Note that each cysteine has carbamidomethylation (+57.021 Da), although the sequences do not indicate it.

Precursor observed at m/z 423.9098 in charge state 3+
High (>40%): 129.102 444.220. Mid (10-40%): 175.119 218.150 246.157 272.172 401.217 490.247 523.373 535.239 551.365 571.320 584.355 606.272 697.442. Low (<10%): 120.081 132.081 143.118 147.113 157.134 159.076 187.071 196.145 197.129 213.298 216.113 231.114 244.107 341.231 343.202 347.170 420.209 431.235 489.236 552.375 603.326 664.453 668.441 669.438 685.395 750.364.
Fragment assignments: y1-H2O 129.102 | b5 551.365 | y2 218.150 | y6 606.272 | y5 535.239 | a5 523.373 | a2 157.134 | y4 420.209 | b6 664.453 | b3 341.231 | y1 147.113
Candidate peptides:
1) ALRPLLADSDAK, probability 0.99
Formula: C55H96N16O18
Error: -1.0 ppm
Intensity explained: 45%
Neutral mass: 1268.708 Da

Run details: The sample material stems from Microbacterium sp. Recorded for this sample: strain: Viu2A. The digest was prepared with trypsin. MS/MS acquired on Q Exactive HF.